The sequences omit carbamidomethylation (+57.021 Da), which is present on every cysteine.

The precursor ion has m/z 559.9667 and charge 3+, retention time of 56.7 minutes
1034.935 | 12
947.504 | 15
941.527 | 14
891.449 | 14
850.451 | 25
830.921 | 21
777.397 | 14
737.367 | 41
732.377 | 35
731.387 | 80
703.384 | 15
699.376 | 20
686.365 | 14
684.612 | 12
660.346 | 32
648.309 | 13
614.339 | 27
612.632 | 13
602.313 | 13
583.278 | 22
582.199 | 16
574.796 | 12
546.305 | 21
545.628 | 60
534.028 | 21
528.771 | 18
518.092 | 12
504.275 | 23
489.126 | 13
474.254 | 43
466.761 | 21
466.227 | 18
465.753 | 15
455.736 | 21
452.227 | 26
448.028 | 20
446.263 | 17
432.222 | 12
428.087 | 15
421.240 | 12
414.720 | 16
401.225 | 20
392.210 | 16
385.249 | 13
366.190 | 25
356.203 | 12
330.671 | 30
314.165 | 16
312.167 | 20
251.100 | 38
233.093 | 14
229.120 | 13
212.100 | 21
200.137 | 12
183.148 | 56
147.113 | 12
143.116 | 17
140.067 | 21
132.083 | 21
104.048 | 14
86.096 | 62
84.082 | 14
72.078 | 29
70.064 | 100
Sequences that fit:
1. RFELNAPLNK(carb)YNR - 90%
Modified residues: carbamylation on K10
Precursor error: +2.1 ppm
Share of listed intensity explained: 39%
Residues the ladder does not order: R1-L4, Y11-R13
Peak assignments: 70.064 Imm-P | 86.096 Imm-L/I | 312.167 y4²⁺ | 330.671 b5²⁺ | 366.190 b6²⁺ | 414.720 b7²⁺ | 452.227 y3 | 474.254 y7²⁺ | 546.305 b4 | 660.346 b5 | 686.365 b11-H2O²⁺ | 703.384 a6 | 731.387 b6 | 737.367 y5 | 850.451 y6 | 941.527 b8 | 947.504 y7

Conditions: The material is from Morus alba. Morus alba cell suspension cultures were elicited with methyl-beta-cyclodextrin plus methyl jasmonate to study stilbene biosynthesis. Elicited and control cultures were sampled over a time course, and label-free proteomics was run at 24, 48 and 72 hours alongside RNA-seq used to reannotate the genome. Conditions of this sample: material: suspension culture cells; extract: total protein, phenol extraction, tryptic digest. The digesting enzyme was trypsin. Recorded with CID fragmentation (instrument: 6550 iFunnel Q-TOF LC/MS).